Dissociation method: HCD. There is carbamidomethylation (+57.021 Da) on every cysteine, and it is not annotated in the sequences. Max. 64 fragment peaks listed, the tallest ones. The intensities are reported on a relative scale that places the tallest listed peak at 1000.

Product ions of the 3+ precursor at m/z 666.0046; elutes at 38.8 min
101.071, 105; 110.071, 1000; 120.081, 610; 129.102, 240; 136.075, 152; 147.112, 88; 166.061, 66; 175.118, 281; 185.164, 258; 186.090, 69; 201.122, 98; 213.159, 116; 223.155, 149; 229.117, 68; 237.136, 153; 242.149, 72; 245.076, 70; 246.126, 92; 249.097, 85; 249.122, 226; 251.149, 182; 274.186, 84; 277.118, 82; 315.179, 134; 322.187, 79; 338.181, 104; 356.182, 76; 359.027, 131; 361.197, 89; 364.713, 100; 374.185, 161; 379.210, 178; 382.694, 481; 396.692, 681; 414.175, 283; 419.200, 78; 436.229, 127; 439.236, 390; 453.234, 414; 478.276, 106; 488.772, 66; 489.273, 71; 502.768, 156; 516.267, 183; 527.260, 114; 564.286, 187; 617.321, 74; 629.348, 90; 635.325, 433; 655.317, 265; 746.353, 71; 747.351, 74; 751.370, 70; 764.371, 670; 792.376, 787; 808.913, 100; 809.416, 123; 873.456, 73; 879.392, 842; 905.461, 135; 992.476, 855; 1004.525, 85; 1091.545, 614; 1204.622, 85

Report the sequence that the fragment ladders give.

A neutral mass of 1994.992 Da follows from the precursor at m/z 666.0046 with charge 3+.

y ladder from the C-terminus, baseline water + proton = 19.018:
y1 175.118: +156.100 = R
y2 322.187: +147.069 = F
y3 436.229: +114.042 = N
y4 564.286: +128.057 = Q
y5 635.325: +71.039 = A
y6 764.371: +129.046 = E
y7 879.392: +115.021 = D
y8 992.476: +113.084 = L/I
y9 1091.545: +99.069 = V
y10 1204.622: +113.077 = L/I
Beyond the last y ion, up to the whole peptide (MH+): 791.38 = a gap, left open

b series read N-terminus first; origin at a proton (1.007):
b2 277.118: +276.111 = a gap that may be E + F (this step gives no order)
b3 414.175: +137.057 = H
b4 527.260: +113.085 = L/I
b5 655.317: +128.057 = Q
b6 792.376: +137.059 = H
b7 905.461: +113.085 = L/I
b8 1004.525: +99.064 = V

That gives <276.111>HLQHLVLDEAQNFR; these steps do not settle the rest. Any L could be I.

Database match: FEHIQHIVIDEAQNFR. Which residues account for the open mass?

276.111 = FE (calculated 276.111)
Whole peptide: calculated 1994.996 Da, measured 1994.992.

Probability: 0.99
Identified fragments: imm. Q = 101.071; imm. H = 110.071; imm. F = 120.081; y1 = 175.118; int IV-28 = 185.164; int ID-28 = 201.122; int IV = 213.159; int HI-28 = 223.155; int ID = 229.117; int IQ = 242.149; int DE = 245.076; a2 = 249.122; int HI = 251.149; b2 = 277.118; y2 = 322.187; int HIQ = 379.210; b6^2 = 396.692; b3 = 414.175; y3-17 = 419.200; y3 = 436.229; b7^2 = 453.234; int QHIV = 478.276; b8^2 = 502.768; int HIQH = 516.267; b4 = 527.260; y4 = 564.286; y5 = 635.325; b5 = 655.317; y6-18 = 746.353; y6 = 764.371; b6 = 792.376; y7 = 879.392; b7 = 905.461; y8 = 992.476; b8 = 1004.525; y9 = 1091.545; y10 = 1204.622